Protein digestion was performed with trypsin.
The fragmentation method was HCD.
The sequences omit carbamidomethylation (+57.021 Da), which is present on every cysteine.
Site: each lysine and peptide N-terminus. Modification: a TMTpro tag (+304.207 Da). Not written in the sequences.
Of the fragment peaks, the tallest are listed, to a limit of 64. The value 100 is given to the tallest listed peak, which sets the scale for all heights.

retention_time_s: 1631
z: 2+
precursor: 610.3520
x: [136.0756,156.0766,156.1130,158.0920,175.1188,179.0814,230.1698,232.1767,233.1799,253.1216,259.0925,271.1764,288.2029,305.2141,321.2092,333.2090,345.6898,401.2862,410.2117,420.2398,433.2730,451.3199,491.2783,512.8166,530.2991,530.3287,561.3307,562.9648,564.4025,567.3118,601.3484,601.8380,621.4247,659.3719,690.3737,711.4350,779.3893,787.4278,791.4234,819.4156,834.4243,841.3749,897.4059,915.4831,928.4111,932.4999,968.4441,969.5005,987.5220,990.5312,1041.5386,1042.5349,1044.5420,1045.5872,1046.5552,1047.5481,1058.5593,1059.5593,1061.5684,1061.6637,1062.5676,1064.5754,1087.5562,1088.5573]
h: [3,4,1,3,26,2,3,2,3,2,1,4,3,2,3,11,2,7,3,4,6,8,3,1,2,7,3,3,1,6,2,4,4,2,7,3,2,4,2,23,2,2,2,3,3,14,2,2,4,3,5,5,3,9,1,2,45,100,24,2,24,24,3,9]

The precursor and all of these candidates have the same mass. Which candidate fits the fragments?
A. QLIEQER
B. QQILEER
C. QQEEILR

QQEEILR, labeled C.

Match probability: 99%
Labelled peaks:
175.12: y1
819.42: b4
932.50: b5
1045.59: b6
530.33: y4
690.37: b3
401.29: y3
433.27: b1
271.18: y2-NH3
601.84: prec-NH3++
787.43: y6
158.09: y1-NH3
561.33: b2
288.20: y2
305.21: whole tag
659.37: y5
601.35: prec-H2O++
791.42: a4